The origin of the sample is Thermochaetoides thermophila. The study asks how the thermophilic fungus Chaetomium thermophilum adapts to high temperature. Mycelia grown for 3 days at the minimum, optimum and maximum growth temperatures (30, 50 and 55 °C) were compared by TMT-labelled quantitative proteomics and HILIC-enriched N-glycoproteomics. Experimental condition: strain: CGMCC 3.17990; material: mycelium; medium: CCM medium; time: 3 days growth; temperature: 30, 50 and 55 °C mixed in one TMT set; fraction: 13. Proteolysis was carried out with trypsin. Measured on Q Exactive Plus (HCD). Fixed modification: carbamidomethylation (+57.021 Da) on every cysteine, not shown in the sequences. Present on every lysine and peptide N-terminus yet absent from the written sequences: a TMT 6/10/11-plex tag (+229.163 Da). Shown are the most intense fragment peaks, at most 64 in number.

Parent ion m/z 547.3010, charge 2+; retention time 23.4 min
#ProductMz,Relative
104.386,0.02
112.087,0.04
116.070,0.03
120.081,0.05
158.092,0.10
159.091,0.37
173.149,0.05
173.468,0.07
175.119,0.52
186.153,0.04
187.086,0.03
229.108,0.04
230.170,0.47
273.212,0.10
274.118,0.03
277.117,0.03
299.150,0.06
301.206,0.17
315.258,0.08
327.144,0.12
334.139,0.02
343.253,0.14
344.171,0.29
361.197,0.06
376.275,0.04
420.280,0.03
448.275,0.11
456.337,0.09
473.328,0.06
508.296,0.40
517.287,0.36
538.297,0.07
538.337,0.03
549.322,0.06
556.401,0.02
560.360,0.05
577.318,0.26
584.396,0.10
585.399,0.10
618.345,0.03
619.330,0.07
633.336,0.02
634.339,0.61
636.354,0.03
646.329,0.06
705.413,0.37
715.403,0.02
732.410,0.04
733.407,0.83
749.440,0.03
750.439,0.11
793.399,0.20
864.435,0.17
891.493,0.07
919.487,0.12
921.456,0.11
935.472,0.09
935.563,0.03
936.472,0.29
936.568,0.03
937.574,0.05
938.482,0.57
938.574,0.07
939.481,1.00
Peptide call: AFEGVWR
ID confidence: very high
Calculated monoisotopic mass: 1092.5919 Da | Matched intensity: 55% | Bonds covered: 6 of 6 | Source protein: aldehyde dehydrogenase (NAD(+)) (CTHT_0006570, G0RYG1) | Protein positions: 162-168 | Observed mass: 1092.587 Da | Order not shown by the fragments: none
Annotated peaks: {"y1": 175.12, "y2": 361.20, "y4": 517.29, "y5": 646.33, "y6": 793.40, "b1": 301.21, "b2": 448.28, "b3": 577.32, "b4": 634.34, "b5": 733.41, "b6": 919.49, "y1-NH3": 158.09, "y2-NH3": 344.17, "b5-H2O": 715.40, "a1": 273.21, "a2": 420.28, "a3": 549.32, "a5": 705.41, "a6": 891.49, "parent-H2O++": 538.30, "int(FE)": 277.12, "int(FEG)": 334.14, "imm. R-NH3": 112.09, "imm. F": 120.08, "imm. W": 159.09, "whole tag": 230.17}